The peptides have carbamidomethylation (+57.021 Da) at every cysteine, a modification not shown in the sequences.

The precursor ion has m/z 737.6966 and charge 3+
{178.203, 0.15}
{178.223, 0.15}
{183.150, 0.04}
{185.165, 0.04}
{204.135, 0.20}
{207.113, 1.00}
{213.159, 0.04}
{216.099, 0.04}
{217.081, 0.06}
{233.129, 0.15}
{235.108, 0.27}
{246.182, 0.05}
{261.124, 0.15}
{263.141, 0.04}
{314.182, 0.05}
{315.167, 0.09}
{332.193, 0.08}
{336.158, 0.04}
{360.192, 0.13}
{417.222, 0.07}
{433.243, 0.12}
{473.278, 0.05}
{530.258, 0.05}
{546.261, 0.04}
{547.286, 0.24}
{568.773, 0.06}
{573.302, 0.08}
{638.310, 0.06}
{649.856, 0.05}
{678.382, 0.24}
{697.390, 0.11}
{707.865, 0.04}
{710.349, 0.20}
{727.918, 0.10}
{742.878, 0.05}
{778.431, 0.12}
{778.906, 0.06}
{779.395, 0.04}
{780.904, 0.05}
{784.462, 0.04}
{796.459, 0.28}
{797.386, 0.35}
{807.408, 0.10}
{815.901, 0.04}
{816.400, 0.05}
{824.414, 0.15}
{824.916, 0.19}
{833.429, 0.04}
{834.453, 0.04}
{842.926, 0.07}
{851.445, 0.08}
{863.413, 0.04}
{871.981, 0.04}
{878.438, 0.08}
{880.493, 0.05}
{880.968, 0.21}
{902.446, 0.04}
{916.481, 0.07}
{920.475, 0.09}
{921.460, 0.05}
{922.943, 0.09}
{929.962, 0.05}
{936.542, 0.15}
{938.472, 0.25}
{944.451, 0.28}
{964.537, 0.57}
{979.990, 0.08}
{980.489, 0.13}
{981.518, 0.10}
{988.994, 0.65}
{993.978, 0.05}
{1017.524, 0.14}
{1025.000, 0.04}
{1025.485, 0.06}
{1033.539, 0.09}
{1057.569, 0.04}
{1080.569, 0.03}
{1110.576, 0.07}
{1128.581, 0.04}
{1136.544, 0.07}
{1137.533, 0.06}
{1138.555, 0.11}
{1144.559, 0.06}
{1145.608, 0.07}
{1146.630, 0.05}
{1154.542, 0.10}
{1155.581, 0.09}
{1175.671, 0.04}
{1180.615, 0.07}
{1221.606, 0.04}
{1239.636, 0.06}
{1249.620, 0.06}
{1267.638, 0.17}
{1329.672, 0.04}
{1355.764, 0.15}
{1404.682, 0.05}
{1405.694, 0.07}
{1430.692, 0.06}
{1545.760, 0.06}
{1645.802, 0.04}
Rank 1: AYTDLSRPYSLFSYNTQGK (confident)
PTMs: none
Calculated mass: 2210.0644 Da
Share of listed intensity explained: 55%
Backbone bonds with an ion: 15 of 18
Order taken from the database: A1-Y2, P8-Y9, G18-K19
Peak labels:
204.135 y2
207.113 a2
216.099 internal NT
217.081 internal TD
233.129 internal PY-CO
235.108 b2
261.124 internal PY
314.182 y3-H2O
315.167 y3-NH3
332.193 y3
336.158 b3
433.243 y4
530.258 y5-NH3
546.261 b5-H2O
547.286 y5
568.773 b10-H2O^2+
707.865 b12^2+
710.349 y6
780.904 y13^2+
797.386 y7
807.408 b7
815.901 y14-NH3^2+
816.400 y14-NH3^2+ M+1
824.414 y14^2+
824.916 y14^2+ M+1
880.968 y15^2+
929.962 y16-NH3^2+
938.472 y16^2+
944.451 y8
979.990 y17-H2O^2+
980.489 y17-NH3^2+
988.994 y17^2+
1136.544 b10-H2O
1137.533 b10-NH3
1144.559 y10
1154.542 b10
1239.636 a11
1249.620 b11-H2O
1267.638 b11
1404.682 y12
1405.694 y12 M+1

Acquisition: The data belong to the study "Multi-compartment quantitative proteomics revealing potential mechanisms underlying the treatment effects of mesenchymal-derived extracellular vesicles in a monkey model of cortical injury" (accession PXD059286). Origin (species): Macaca mulatta. Sample conditions: material: depleted plasma; health: cortical injury of primary motor cortex; time: 14 days after injury (before second infusion). The protease used was trypsin. Measured on Orbitrap Fusion Lumos (HCD).